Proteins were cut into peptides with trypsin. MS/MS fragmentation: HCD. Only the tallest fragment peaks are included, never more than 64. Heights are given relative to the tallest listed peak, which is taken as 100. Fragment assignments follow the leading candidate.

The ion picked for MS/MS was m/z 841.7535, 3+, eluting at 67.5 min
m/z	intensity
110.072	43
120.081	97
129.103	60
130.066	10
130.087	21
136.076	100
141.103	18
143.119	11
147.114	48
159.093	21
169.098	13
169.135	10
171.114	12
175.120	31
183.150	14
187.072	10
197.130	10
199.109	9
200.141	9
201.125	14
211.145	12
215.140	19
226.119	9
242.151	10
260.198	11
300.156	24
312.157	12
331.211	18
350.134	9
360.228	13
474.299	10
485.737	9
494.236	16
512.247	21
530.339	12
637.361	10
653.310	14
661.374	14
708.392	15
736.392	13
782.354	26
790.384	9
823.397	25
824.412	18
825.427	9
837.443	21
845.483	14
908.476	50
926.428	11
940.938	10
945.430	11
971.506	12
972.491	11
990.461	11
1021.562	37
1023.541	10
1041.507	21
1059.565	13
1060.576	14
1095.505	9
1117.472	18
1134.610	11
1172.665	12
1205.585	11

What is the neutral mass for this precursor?
2522.239 Da [(m/z − 1.00728) × 3].

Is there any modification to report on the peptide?
Yes, it has oxidation on M12.

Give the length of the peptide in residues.
23 residues in total.

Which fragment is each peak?
110.072 immonium H | 120.081 immonium F | 129.103 y1-H2O | 130.087 y1-NH3 | 136.076 immonium Y | 147.114 y1 | 312.157 internal PVD | 360.228 y3 | 485.737 b9++ | 494.236 b5-H2O | 512.247 b5 | 530.339 y5 | 823.397 b8 | 845.483 y8 | 940.938 b17++ | 1041.507 b10 | 1059.565 y10 | 1060.576 y10 isotope | 1172.665 y11

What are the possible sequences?
HSTSVPVDFAYM(+15.99)LDVDSLGINVK, probability 99%